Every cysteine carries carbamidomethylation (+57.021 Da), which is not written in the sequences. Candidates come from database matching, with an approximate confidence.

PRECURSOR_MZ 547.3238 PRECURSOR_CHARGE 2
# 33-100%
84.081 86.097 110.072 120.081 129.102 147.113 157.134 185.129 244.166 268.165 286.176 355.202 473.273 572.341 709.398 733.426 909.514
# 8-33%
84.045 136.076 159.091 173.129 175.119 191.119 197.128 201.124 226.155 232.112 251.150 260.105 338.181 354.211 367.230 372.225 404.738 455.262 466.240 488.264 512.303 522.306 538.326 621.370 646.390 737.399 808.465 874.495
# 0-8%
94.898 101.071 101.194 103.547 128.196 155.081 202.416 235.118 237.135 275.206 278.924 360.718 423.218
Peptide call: ALTVHVTQPK
Estimated confidence: 0.99
Chemical formula: C49H84N14O14
Share of listed intensity explained: 76%
Protein: Prosaposin (PSAP, P07602)
Assignments: 147.113 -> y(1), 244.166 -> y(2), 372.225 -> y(3), 473.273 -> y(4), 572.341 -> y(5), 709.398 -> y(6), 355.202 -> y(6)++, 808.465 -> y(7), 404.738 -> y(7)++, 909.514 -> y(8), 455.262 -> y(8)++, 185.129 -> b(2), 286.176 -> b(3), 522.306 -> b(5), 621.370 -> b(6), 129.102 -> y(1)-H2O, 226.155 -> y(2)-H2O, 354.211 -> y(3)-H2O, 268.165 -> b(3)-H2O, 367.230 -> b(4)-H2O, 157.134 -> a(2), 173.129 -> internal TV-CO, 201.124 -> internal TV, 237.135 -> internal VH, 338.181 -> internal TVH, 466.240 -> internal HVTQ, 84.045 -> imm Q-NH3, 84.081 -> imm K-NH3, 86.097 -> imm L/I, 101.071 -> imm Q, 110.072 -> imm H

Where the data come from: Species of origin: Homo sapiens. Recorded for this sample: run type: fraction series; strain: Hep3B; material: cells; health: hepatocellular carcinoma; method: Q Exactive, data-dependent LC-MS/MS; fraction: fraction 6. Fragmented using HCD.